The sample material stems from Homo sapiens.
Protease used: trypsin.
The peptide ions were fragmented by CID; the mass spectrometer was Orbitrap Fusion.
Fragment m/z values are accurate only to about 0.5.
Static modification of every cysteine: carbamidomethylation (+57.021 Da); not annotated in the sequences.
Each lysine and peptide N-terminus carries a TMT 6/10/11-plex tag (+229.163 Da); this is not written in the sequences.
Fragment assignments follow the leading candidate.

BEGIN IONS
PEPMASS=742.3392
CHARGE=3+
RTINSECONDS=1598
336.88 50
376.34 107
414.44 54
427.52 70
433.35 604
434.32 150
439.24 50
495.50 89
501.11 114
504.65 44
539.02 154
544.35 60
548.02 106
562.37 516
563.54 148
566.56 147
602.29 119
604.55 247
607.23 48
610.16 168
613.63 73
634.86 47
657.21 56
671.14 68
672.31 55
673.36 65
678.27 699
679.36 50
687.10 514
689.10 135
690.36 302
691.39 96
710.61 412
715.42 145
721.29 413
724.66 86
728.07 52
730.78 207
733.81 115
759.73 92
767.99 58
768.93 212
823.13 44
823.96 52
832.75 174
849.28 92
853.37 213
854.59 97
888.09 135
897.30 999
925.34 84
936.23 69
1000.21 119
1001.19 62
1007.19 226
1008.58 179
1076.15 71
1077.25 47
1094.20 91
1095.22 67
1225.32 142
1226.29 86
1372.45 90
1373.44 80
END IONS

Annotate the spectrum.
y1	376.34
y2	433.35
y3	562.37
y4	690.36
y5	853.37
y6	1000.21
y8++	610.16
y11++	768.93
b4	602.29
b6	849.28
b7	936.23
b8	1007.19
b9	1094.20
b9++	548.02
b10	1225.32
b11	1372.45
b11++	687.10
b13++	832.75
b14++	897.30
b15++	925.34
y3-H2O	544.35
y4-NH3	673.36
b5-H2O	671.14
b13-H2O++	823.13
b11-H2O++ or b11-NH3++	678.27
b5 or y10++	689.10
y2 M+1	434.32
y3 M+1	563.54
y4 M+1	691.39
y6 M+1	1001.19
b9 M+1	1095.22
b10 M+1	1226.29
b11 M+1	1373.44

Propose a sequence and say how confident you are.
ADGESCSASMM[Oxidation]YQEGK
Reliability: 0.90
Also possible: ADGESCSASM[Oxidation]MYQEGK (confidence 0.05)

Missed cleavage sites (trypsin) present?
Count: 0.

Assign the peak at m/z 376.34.
m/z 376.34 corresponds to y1, i.e. the last residue (K), charge 1+.